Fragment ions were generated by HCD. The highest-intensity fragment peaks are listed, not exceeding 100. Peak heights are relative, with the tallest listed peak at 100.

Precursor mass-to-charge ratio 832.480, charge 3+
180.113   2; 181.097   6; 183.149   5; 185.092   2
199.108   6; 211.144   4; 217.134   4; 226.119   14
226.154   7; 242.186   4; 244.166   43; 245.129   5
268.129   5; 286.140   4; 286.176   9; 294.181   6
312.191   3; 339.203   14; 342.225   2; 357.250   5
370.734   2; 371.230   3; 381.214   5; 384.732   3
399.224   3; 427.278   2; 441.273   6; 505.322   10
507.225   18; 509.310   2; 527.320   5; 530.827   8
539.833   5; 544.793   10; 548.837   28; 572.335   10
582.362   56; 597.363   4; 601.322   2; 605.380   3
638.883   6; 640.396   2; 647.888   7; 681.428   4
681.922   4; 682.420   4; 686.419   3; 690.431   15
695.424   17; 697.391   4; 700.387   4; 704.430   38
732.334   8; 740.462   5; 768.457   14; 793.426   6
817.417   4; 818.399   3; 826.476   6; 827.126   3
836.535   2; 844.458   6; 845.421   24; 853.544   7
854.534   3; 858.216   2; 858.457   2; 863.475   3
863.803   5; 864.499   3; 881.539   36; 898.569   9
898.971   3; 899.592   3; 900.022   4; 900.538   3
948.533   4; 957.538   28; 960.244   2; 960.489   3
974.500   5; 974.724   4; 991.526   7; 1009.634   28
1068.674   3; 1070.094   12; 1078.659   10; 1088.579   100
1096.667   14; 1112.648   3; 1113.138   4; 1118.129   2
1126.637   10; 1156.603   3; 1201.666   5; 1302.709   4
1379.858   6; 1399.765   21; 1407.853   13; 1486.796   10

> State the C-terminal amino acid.
Lysine (K)

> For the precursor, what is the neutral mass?
2494.418 Da; that is (m/z − 1.00728) times 3.

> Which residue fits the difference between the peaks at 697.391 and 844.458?
Subtraction gives 147.067, which matches the residue mass of phenylalanine (F) (147.068).

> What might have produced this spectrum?
KGRVMPVLKSPTIPFFDPQIPK 0.99

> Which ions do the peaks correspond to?
181.10 is internal-PT-H2O, 183.15 is internal-IP-CO, 185.09 is internal-SP, 199.11 is internal-PT, 211.14 is internal-IP, 217.13 is internal-PF-CO, 226.12 is internal-PQ, 226.15 is y(2)-H2O, 242.19 is internal-LK, 244.17 is y(2), 245.13 is internal-PF, 268.13 is internal-SPT-H2O, 286.14 is internal-SPT, 294.18 is internal-PTI-H2O, 312.19 is internal-PTI, 339.20 is internal-PQI, 342.23 is b(3), 357.25 is y(3), 384.73 is b(7)²⁺, 399.22 is internal-SPTI, 441.27 is b(8)²⁺, 505.32 is b(9)²⁺, 507.23 is internal-PFFD, 539.83 is b(10)-H2O²⁺, 544.79 is y(9)²⁺, 548.84 is b(10)²⁺, 572.34 is b(5), 582.36 is y(5), 597.36 is b(11)²⁺, 638.88 is b(12)-H2O²⁺, 647.89 is b(12)²⁺, 695.42 is b(13)-H2O²⁺, 697.39 is y(6), 700.39 is y(12)²⁺, 704.43 is b(13)²⁺, 732.33 is internal-PFFDPQ, 740.46 is a(7), 768.46 is b(7), 844.46 is y(7), 853.54 is a(8), 864.50 is y(15)²⁺, 881.54 is b(8), 900.02 is b(16)²⁺, 948.53 is b(17)-H2O²⁺, 957.54 is b(17)²⁺, 974.50 is y(8)-NH3, 991.53 is y(8), 1009.63 is b(9), 1068.67 is a(10), 1070.09 is b(19)²⁺, 1078.66 is b(10)-H2O, 1088.58 is y(9), 1096.67 is b(10), 1118.13 is b(20)-NH3²⁺, 1126.64 is b(20)²⁺, 1201.67 is y(10), 1302.71 is y(11), 1379.86 is a(13), 1399.77 is y(12), 1407.85 is b(13), 1486.80 is y(13)